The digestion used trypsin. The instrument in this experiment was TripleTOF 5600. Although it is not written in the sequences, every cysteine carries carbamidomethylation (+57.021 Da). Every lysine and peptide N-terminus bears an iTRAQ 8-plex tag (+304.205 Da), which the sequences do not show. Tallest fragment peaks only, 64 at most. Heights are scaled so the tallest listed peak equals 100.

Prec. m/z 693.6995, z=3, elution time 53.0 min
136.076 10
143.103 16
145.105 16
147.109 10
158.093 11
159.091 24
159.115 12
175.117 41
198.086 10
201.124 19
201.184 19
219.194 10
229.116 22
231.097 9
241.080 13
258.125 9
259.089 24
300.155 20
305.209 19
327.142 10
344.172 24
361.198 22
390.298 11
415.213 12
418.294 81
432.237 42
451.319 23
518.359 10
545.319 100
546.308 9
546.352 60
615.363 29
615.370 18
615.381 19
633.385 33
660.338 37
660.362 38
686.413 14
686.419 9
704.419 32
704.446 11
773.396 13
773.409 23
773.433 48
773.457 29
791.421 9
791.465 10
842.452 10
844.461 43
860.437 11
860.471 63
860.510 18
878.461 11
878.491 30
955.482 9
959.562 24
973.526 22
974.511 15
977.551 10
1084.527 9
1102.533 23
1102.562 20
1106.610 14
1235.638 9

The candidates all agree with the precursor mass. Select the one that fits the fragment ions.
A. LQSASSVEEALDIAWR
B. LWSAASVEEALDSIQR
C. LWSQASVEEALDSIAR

A fits best. Matched ions (b and y): 18 for A, 2 for B and 4 for C.

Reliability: 99%
Assigned peaks: {"y4": 545.319, "b1": 418.294, "b6-18": 860.471, "b2": 546.352, "y6": 773.433, "y7": 844.461, "y3": 432.237, "y1": 175.117, "y5": 660.338, "b3": 633.385, "b4": 704.419, "b6": 878.491, "b5-18": 773.457, "Imm-W": 159.091, "y2-17": 344.172, "b7-18": 959.562, "y2": 361.198, "VE internal": 229.116, "y8": 973.526, "y9": 1102.562, "ALD internal": 300.155, "VE-28 internal": 201.124, "b3-18": 615.381, "b4-18": 686.413, "b8": 1106.610, "y3-17": 415.213, "a1": 390.298, "y1-17": 158.093, "a2": 518.359, "b5": 791.465, "b7": 977.551, "y8-18": 955.482, "y9-18": 1084.527, "b9": 1235.638, "AW internal": 258.125}